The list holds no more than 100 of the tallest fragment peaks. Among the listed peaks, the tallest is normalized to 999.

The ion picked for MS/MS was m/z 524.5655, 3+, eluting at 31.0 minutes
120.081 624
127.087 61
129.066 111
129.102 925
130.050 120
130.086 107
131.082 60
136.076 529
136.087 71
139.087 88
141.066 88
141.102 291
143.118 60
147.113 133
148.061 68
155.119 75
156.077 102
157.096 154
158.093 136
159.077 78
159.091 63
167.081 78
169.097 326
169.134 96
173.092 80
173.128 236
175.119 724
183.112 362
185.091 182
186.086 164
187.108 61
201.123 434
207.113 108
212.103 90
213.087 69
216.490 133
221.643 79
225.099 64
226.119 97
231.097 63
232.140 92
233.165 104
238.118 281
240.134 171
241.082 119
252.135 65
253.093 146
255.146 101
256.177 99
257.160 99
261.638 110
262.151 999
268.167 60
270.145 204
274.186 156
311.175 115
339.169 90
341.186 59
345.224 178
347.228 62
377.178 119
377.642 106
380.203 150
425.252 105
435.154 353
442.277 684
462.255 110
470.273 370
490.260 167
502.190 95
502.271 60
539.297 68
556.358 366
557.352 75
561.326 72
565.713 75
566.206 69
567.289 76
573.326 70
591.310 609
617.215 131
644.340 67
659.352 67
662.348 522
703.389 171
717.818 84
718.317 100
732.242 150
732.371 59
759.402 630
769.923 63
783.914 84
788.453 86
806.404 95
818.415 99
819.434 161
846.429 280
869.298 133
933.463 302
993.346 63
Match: HDDRDDDFNPAVR - 99%
Monoisotopic mass: 1570.6760 Da
Precursor mass error: -0.9 ppm
Share of listed intensity explained: 25%
Bond coverage: 8 of 12
Stretches of unproven order: D3-D6, F8-N9
What each peak is:
- y1+, 175.119
- y4+, 442.277
- imm. F, 120.081
- b7++, 435.154
- y3+, 345.224
- y6+, 703.389
- y2+, 274.186
- b2+, 253.093
- y1-NH3+, 158.093
- b7+, 869.298
- b6++, 377.642
- y4-NH3+, 425.252
- y12++ isotope, 718.317
- y2-H2O+, 256.177
- y7+, 818.415
- y2-NH3+, 257.160
- int(DDRD), 502.190
- y12++, 717.818
- y4++, 221.643
- b9++, 565.713
- y5-NH3+, 539.297
- a2+, 225.099
- int(PAV), 268.167

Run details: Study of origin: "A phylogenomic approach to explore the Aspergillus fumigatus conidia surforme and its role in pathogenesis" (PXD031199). Recorded for this sample: material: conidial surface peptides (trypsin shaving); medium: potato dextrose agar. The peptides result from digestion with trypsin. Instrument used: Q Exactive HF.